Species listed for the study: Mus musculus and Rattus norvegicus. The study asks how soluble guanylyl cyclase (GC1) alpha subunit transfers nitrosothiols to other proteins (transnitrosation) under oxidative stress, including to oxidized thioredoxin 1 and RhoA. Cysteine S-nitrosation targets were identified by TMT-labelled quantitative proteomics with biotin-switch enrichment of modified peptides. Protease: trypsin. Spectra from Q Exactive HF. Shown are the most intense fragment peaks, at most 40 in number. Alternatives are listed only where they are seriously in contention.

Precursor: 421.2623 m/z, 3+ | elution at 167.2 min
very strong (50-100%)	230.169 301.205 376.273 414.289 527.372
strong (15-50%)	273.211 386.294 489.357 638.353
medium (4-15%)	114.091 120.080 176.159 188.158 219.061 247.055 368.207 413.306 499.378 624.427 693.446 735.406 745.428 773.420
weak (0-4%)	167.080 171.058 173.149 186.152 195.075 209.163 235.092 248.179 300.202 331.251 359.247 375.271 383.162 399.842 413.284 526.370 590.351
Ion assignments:
376.273  y1 +K[TMT6plex]
489.357  y2 +I
638.353  y3 +C[Methylthio]
735.406  y4 +P
368.207  y4++
301.205  b1 +[TMT6plex]-A
414.289  b2 +I
527.372  b3 +L
624.427  b4 +P
773.420  b5 +C[Methylthio]
359.247  y1-NH3
273.211  a1
386.294  a2
499.378  a3
745.428  a5
219.061  internal-PC[Methylthio]-CO
247.055  internal-PC[Methylthio]
230.169  whole tag
What it could be:
1. [TMT6plex]-AILPC[Methylthio]IK[TMT6plex] 50%
2. [TMT6plex]-AIIPC[Methylthio]IK[TMT6plex] 50%